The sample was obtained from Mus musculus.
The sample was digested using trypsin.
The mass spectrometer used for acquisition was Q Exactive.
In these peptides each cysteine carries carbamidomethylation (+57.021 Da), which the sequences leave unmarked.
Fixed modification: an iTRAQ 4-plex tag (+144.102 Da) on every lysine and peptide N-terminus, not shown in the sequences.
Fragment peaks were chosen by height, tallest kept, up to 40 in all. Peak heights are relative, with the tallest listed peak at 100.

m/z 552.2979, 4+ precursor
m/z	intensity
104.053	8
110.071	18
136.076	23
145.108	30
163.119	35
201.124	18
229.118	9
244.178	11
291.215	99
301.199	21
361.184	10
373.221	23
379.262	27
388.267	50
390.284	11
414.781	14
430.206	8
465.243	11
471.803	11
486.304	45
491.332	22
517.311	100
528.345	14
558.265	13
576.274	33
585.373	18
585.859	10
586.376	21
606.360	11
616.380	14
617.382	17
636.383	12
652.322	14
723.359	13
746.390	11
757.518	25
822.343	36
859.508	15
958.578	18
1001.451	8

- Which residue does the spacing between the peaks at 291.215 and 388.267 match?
  The two peaks differ by 97.052; this matches proline (P), residue mass 97.053.

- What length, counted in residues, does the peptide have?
  16 residues long.

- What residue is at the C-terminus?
  Lysine (K).

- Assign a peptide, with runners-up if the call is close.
  - SESQMDITDINAPKPK [0.99]

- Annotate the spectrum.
  104.053: M immonium | 145.108: whole tag | 201.124: internal DI-CO | 229.118: internal DI | 291.215: y1 | 361.184: b2 | 379.262: y4 2+ | 388.267: y2 | 414.781: y5 2+ | 430.206: b3-H2O | 471.803: y6 2+ | 528.345: y7 2+ | 558.265: b4-H2O | 576.274: b4 | 585.859: y8 2+ | 636.383: y9 2+ | 757.518: y4 | 822.343: b6

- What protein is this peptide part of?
  Neprilysin (Mme, Q61391), residues 4 to 19.

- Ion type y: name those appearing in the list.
  y1, y2, y4, y5, y6, y7, y8 and y9.

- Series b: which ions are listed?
  b2, b4 and b6.

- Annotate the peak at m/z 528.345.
  The peak at m/z 528.345 is y7 2+: the last 7 residues (INAPKPK), charge 2+.